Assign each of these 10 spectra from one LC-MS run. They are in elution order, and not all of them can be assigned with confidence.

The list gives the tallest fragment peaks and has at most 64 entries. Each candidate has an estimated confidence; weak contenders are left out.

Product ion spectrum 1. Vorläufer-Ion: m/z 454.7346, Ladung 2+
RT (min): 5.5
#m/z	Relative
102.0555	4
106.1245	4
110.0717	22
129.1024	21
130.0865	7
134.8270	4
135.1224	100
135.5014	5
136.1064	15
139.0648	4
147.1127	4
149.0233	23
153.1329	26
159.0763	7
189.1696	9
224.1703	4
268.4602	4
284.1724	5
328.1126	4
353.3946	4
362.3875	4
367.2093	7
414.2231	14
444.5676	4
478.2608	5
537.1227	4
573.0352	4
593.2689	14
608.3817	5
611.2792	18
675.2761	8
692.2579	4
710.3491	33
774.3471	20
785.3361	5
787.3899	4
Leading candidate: K[Label:13C(6)]VEDM[Oxidation]MK[Label:13C(6)] 95%
Molecular formula: C24[13C]12H65N9O13S2 | Calculated mass: 907.4546 Da
Peak assignments: 102.0555: imm E, 135.1224: y1-H2O, 136.1064: y1-NH3, 153.1329: y1, 284.1724: y2, 367.2093: y3-CH4SO, 478.2608: b4, 611.2792: y5-CH4SO, 675.2761: y5, 710.3491: y6-CH4SO, 774.3471: y6

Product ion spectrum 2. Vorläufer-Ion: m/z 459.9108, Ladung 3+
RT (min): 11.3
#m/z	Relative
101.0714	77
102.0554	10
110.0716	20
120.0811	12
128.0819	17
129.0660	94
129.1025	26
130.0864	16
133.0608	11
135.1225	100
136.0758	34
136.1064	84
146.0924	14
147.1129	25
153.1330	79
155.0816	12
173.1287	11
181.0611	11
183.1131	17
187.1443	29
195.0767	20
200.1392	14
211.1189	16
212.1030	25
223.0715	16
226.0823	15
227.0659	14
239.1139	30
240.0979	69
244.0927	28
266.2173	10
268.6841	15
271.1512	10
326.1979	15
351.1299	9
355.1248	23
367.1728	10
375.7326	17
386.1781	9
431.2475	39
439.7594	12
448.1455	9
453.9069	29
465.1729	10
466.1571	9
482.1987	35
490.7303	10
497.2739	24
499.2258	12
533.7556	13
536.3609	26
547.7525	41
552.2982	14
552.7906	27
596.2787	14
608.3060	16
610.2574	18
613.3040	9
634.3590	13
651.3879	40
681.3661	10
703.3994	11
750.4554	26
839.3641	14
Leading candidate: none found

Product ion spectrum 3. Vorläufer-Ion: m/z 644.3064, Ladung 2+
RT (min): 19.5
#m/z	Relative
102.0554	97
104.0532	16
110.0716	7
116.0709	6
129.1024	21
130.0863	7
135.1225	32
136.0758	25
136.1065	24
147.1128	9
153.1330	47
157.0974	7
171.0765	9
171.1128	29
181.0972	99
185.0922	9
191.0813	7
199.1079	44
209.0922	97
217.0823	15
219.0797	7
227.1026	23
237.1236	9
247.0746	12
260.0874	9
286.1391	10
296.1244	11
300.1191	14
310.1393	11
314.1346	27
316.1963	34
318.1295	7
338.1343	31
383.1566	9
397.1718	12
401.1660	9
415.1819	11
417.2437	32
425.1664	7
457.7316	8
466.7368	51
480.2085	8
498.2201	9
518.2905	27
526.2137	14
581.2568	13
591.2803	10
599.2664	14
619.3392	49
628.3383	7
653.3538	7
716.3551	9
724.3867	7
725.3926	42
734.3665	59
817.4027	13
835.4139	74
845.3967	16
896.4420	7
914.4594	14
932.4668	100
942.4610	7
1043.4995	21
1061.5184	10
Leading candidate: EPEPTDTTTYK[Label:13C(6)] 99%
Molecular formula: C49[13C]6H84N12O23 | Calculated mass: 1286.5974 Da
Peak assignments: 102.0554: a1, 135.1225: y1-H2O, 136.0758: imm Y, 136.1065: y1-NH3, 153.1330: y1, 199.1079: a2, 209.0922: b2-H2O, 217.0823: internal TD, 227.1026: b2, 296.1244: internal PTD-H2O, 300.1191: internal TDT-H2O, 314.1346: internal PTD, 316.1963: y2, 318.1295: internal TDT, 338.1343: b3-H2O, 415.1819: internal PTDT, 417.2437: y3, 457.7316: y8-H2O^2+, 466.7368: y8^2+, 518.2905: y4, 619.3392: y5, 716.3551: y6-H2O, 734.3665: y6, 817.4027: y7-H2O, 835.4139: y7, 914.4594: y8-H2O, 932.4668: y8, 1043.4995: y9-H2O, 1061.5184: y9

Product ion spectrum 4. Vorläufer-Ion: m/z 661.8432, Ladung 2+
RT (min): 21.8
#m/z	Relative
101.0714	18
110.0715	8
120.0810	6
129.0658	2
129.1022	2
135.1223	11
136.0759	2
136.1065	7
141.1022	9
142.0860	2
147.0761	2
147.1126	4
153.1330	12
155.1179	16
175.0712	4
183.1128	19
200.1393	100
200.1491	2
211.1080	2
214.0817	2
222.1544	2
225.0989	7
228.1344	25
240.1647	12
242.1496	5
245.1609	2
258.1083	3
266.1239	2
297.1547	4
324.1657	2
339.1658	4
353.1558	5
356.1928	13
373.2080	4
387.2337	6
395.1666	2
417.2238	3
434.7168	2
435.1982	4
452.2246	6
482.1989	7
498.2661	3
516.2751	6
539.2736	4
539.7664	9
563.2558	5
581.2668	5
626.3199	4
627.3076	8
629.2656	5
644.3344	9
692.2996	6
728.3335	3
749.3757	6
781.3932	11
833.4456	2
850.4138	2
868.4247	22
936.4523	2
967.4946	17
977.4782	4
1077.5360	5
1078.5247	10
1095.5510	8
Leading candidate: NIQVSHQEFSK[Label:13C(6)] 99%
Molecular formula: C51[13C]6H89N17O19 | Calculated mass: 1321.6722 Da
Peak assignments: 101.0714: imm Q, 110.0715: imm H, 120.0810: imm F, 135.1223: y1-H2O, 136.1065: y1-NH3, 153.1330: y1, 200.1393: a2, 211.1080: b2-NH3, 222.1544: y2-H2O, 225.0989: internal SH, 228.1344: b2, 240.1647: y2, 242.1496: internal IQ, 258.1083: internal QE, 266.1239: internal HQ, 324.1657: internal VSH, 339.1658: b3-NH3, 353.1558: internal SHQ, 356.1928: b3, 387.2337: y3, 395.1666: internal HQE, 434.7168: y7^2+, 452.2246: internal QVSH, 482.1989: internal SHQE, 498.2661: y4-H2O, 516.2751: y4, 539.2736: y9-H2O^2+, 539.7664: y9-NH3^2+, 626.3199: y5-H2O, 627.3076: y5-NH3, 644.3344: y5, 781.3932: y6, 850.4138: y7-H2O, 868.4247: y7, 936.4523: b8, 967.4946: y8, 1077.5360: y9-H2O, 1078.5247: y9-NH3, 1095.5510: y9

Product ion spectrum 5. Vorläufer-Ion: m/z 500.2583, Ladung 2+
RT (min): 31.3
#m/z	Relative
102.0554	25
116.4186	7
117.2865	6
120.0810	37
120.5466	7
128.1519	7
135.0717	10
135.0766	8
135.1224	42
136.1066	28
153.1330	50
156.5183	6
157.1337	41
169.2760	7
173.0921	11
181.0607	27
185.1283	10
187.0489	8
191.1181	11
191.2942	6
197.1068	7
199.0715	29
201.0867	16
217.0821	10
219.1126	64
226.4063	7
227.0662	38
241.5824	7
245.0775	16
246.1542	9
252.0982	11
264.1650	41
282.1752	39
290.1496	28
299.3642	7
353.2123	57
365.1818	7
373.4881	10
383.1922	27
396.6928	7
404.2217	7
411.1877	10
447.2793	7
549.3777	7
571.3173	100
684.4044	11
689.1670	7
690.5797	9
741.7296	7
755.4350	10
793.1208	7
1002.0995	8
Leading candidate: EDAIAFAEK[Label:13C(6)] 99%
Molecular formula: C38[13C]6H68N10O16 | Calculated mass: 998.5016 Da
Peak assignments: 102.0554: a1, 120.0810: imm F, 135.1224: y1-H2O, 136.1066: y1-NH3, 153.1330: y1, 157.1337: internal AI-CO, 173.0921: internal AE-CO, 185.1283: internal AI, 191.1181: internal AF-CO, 201.0867: internal AE, 217.0821: a2, 219.1126: internal AF, 227.0662: b2-H2O, 245.0775: b2, 264.1650: y2-H2O, 282.1752: y2, 290.1496: internal AFA, 353.2123: y3, 411.1877: b4-H2O, 571.3173: y5, 684.4044: y6, 755.4350: y7

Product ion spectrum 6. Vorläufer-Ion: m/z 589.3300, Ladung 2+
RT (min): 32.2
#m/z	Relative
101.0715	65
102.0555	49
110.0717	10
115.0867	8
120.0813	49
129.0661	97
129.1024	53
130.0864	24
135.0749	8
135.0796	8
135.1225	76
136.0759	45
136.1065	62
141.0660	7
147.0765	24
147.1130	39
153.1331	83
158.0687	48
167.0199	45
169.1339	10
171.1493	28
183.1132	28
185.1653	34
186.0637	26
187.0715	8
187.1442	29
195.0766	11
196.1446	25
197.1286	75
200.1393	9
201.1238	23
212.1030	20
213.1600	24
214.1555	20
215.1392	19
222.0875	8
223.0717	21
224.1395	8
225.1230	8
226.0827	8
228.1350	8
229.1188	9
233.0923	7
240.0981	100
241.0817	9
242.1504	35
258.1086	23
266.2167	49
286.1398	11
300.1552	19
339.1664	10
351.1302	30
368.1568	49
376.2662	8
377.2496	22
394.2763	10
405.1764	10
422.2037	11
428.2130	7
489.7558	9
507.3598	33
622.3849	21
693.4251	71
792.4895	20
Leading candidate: EQQVADLQLK[Label:13C(6)] 99%
Molecular formula: C44[13C]6H86N14O18 | Calculated mass: 1176.6446 Da
Peak assignments: 101.0715: imm Q, 102.0555: a1, 135.1225: y1-H2O, 136.1065: y1-NH3, 153.1331: y1, 240.0981: b2-H2O, 241.0817: b2-NH3, 258.1086: b2, 266.2167: y2, 286.1398: internal VAD, 300.1552: internal ADL, 368.1568: b3-H2O, 376.2662: y3-H2O, 377.2496: y3-NH3, 394.2763: y3, 428.2130: internal ADLQ, 507.3598: y4, 622.3849: y5, 693.4251: y6, 792.4895: y7

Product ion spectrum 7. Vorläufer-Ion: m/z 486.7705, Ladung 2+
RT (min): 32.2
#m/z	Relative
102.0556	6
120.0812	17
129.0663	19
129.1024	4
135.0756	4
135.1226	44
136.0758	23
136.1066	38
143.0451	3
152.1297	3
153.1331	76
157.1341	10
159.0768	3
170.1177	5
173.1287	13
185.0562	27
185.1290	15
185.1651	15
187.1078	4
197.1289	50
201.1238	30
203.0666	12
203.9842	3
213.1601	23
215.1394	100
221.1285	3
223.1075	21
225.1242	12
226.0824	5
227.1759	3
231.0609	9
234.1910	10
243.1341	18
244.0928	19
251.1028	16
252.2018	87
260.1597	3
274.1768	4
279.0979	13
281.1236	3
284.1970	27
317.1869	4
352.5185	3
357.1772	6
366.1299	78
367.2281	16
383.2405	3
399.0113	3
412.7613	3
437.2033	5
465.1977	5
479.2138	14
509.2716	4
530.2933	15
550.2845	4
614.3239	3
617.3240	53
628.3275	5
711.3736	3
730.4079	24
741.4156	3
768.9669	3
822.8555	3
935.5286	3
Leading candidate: EIISYDVK[Label:13C(6)] 99%
Molecular formula: C38[13C]6H71N9O15 | Calculated mass: 971.5271 Da
Peak assignments: 102.0556: a1, 135.1226: y1-H2O, 136.0758: imm Y, 136.1066: y1-NH3, 153.1331: y1, 173.1287: internal IS-CO, 201.1238: internal IS, 215.1394: a2, 223.1075: internal SY-CO, 225.1242: b2-H2O, 227.1759: internal II, 234.1910: y2-H2O, 243.1341: b2, 251.1028: internal SY, 252.2018: y2, 279.0979: internal YD, 366.1299: internal SYD, 367.2281: y3, 465.1977: internal SYDV, 479.2138: internal ISYD, 530.2933: y4, 617.3240: y5, 730.4079: y6

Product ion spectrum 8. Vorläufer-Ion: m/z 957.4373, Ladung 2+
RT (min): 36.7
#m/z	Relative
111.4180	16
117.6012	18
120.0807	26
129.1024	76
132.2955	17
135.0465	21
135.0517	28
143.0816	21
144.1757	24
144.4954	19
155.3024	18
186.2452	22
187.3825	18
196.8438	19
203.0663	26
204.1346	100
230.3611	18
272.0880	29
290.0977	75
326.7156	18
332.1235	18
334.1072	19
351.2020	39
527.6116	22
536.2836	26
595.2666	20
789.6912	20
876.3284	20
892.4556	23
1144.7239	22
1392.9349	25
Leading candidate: SDSMDTGAGSIREAGGAFGK 90%
Molecular formula: C77H124N24O31S | Calculated mass: 1912.8585 Da
Peak assignments: 120.0807: imm F, 129.1024: y1-H2O, 203.0663: b2, 204.1346: y2, 272.0880: b3-H2O, 290.0977: b3, 334.1072: internal DSM, 351.2020: y3, 536.2836: y6, 892.4556: y9

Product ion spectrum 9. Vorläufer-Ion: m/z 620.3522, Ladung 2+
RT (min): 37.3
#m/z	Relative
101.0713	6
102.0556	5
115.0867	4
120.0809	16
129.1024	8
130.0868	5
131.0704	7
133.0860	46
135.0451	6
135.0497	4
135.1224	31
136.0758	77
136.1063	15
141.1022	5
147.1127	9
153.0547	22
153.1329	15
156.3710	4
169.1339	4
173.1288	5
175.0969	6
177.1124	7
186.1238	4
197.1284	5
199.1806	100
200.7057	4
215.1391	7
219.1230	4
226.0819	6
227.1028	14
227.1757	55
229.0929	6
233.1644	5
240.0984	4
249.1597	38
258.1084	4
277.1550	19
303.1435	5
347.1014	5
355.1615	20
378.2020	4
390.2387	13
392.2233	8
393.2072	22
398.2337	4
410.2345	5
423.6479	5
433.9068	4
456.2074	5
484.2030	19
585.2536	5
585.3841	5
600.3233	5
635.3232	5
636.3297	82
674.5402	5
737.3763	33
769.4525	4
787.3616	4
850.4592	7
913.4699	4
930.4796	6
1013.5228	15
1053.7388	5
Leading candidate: ILYLTPEQEK[Label:13C(6)] 99%
Molecular formula: C51[13C]6H92N12O18 | Calculated mass: 1238.6854 Da
Peak assignments: 101.0713: imm Q, 102.0556: imm E, 135.1224: y1-H2O, 136.0758: imm Y, 136.1063: y1-NH3, 153.1329: y1, 197.1284: internal LT-H2O, 199.1806: a2, 215.1391: internal LT, 227.1028: internal PE, 227.1757: b2, 240.0984: internal EQ-H2O, 249.1597: internal LY-CO, 258.1084: internal EQ, 277.1550: internal LY, 355.1615: internal PEQ, 378.2020: internal YLT, 390.2387: b3, 392.2233: y3-H2O, 393.2072: y3-NH3, 410.2345: y3, 456.2074: internal TPEQ, 484.2030: internal PEQE, 636.3297: y5, 737.3763: y6, 850.4592: y7, 1013.5228: y8

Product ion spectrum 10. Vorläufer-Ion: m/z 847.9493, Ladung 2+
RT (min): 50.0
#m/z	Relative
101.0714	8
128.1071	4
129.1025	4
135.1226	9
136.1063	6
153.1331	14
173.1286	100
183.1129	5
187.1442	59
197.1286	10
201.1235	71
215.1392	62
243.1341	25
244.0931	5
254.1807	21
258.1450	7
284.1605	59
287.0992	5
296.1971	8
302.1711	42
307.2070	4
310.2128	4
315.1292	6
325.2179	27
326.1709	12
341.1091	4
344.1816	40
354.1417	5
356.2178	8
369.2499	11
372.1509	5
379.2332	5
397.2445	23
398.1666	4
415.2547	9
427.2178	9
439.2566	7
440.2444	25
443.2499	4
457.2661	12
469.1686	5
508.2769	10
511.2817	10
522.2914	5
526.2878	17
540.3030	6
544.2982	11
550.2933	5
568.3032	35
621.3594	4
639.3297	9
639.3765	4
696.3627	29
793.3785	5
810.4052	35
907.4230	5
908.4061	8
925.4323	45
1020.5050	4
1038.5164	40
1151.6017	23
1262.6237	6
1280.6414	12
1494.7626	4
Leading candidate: TVTLELLDNGAGADATK[Label:13C(6)] 99%
Molecular formula: C65[13C]6H121N19O28 | Calculated mass: 1693.8830 Da
Peak assignments: 135.1226: y1-H2O, 136.1063: y1-NH3, 153.1331: y1, 173.1286: a2, 183.1129: b2-H2O, 187.1442: internal TL-CO, 197.1286: internal TL-H2O, 201.1235: b2, 215.1392: internal TL, 243.1341: internal LE, 244.0931: internal GAD, 254.1807: y2, 284.1605: b3-H2O, 287.0992: internal DNG, 302.1711: b3, 307.2070: y3-H2O, 315.1292: internal AGAD, 325.2179: y3, 326.1709: internal TLE-H2O, 344.1816: internal TLE, 356.2178: internal LEL, 397.2445: b4-H2O, 415.2547: b4, 440.2444: y4, 443.2499: internal VTLE, 457.2661: internal TLEL, 511.2817: y5, 526.2878: b5-H2O, 544.2982: b5, 550.2933: y6-H2O, 568.3032: y6, 639.3765: b6-H2O, 696.3627: y8, 793.3785: y9-NH3, 810.4052: y9, 907.4230: y10-H2O, 908.4061: y10-NH3, 925.4323: y10, 1020.5050: y11-H2O, 1038.5164: y11, 1151.6017: y12, 1262.6237: y13-H2O, 1280.6414: y13, 1494.7626: y15

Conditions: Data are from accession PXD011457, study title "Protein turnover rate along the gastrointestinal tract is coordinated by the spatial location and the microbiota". Sample organism: Mus musculus. Recorded for this sample: treatment: germ-free. The peptides come from proteins digested with trypsin. Peptides were fragmented with HCD.